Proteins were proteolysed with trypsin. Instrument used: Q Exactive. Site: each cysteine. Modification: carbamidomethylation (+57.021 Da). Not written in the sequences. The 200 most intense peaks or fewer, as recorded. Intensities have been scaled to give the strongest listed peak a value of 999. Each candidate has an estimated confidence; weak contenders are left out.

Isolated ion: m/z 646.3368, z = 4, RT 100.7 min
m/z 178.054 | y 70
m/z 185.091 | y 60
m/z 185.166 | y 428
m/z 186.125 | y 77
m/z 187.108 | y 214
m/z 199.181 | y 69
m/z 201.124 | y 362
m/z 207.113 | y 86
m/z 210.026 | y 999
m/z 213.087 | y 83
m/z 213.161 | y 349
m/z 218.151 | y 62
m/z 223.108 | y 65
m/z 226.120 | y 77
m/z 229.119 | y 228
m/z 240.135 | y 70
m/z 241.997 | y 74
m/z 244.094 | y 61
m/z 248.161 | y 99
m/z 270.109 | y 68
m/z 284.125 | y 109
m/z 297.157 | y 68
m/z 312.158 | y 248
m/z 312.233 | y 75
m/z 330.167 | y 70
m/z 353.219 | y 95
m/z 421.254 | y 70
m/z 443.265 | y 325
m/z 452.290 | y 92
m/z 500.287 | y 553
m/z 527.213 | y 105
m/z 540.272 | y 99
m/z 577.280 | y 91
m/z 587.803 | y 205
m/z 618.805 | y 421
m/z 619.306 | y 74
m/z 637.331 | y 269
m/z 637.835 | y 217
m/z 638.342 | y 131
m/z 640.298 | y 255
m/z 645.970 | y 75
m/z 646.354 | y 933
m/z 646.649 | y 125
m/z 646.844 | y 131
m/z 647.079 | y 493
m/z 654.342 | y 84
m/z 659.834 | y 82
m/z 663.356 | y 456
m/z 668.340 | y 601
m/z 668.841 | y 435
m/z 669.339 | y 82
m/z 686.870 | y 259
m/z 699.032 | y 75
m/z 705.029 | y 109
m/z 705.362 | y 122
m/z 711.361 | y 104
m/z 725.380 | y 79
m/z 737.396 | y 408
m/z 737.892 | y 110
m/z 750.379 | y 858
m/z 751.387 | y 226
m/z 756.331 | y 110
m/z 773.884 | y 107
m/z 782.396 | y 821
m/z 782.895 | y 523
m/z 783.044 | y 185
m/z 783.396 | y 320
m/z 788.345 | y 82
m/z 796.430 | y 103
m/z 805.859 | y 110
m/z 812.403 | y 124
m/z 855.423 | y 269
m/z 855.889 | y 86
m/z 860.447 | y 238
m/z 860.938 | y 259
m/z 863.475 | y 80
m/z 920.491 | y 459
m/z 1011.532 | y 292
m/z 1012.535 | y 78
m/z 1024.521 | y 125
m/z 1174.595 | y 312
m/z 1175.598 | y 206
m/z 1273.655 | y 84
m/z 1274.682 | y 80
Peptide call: ANKDNKGPQAPDVIDVGLSYGPQAK
ID confidence: good, 90%
Modified residues: none
Precursor mass error: +1.7 ppm
Explained intensity: 53%
Cleavages seen: 11 of 24
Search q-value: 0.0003
Order taken from the database: A1-A10, P11-D12, I14-D15, P22-Q23, A24-K25
Annotated peaks: 218.15 y2, 443.27 y4, 500.29 y5, 663.36 y6, 750.38 y7, 863.48 y8, 920.49 y9, 1024.52 b10, 618.81 b12^2, 668.34 b13^2, 782.40 b15^2, 860.45 b17^2, 201.12 y2-NH3, 1011.53 y20-H2O^2, 297.16 b3-NH3, 659.83 b13-NH3^2, 773.88 b15-NH3^2, 1174.60 b23-NH3^2, 185.09 internal PD-CO, 185.17 internal VI-CO, 186.13 internal KG, 213.09 internal PD, 213.16 internal VI, 226.12 internal PQ, 229.12 internal ID, 284.13 internal APD, 312.16 internal PDV, 540.27 internal PDVID, 619.31 b12^2 iso1, 668.84 b13^2 iso1, 669.34 b13^2 iso2, 751.39 y7 iso1, 782.90 b15^2 iso1, 783.40 b15^2 iso2